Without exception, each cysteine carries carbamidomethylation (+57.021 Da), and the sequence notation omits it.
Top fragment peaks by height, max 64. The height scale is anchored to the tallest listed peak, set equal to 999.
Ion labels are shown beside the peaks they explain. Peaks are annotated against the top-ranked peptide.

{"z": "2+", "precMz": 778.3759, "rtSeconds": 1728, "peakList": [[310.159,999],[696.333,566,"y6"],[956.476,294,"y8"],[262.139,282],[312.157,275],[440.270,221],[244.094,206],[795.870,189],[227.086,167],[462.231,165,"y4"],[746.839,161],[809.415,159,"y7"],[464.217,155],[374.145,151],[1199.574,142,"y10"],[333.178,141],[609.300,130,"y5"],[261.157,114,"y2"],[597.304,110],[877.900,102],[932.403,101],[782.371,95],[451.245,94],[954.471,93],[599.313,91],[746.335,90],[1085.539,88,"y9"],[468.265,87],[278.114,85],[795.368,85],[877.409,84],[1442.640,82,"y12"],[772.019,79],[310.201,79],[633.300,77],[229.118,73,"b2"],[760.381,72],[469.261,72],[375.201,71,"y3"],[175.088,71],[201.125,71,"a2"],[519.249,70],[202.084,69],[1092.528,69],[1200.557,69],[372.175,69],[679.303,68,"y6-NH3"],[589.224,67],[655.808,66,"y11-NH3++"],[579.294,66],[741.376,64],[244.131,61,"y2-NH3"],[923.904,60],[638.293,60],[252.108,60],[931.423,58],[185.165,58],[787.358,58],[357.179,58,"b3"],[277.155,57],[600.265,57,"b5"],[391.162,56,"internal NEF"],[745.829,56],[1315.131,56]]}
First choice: IDQNEFISFSNNK (99%)
Mods: none
Formula: C68H102N18O24
Calculated monoisotopic mass: 1554.7314 Da
Error: +3.7 ppm
Bond coverage: 11 of 12
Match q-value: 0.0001
Neutral mass: 1554.737 Da

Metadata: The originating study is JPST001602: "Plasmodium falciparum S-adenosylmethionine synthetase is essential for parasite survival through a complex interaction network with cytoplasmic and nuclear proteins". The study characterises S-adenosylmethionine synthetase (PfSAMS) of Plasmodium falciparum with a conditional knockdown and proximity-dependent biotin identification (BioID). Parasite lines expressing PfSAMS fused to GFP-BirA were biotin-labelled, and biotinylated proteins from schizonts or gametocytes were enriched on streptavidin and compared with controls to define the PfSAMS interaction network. Digestion protease: trypsin. Fragment ions were generated by HCD.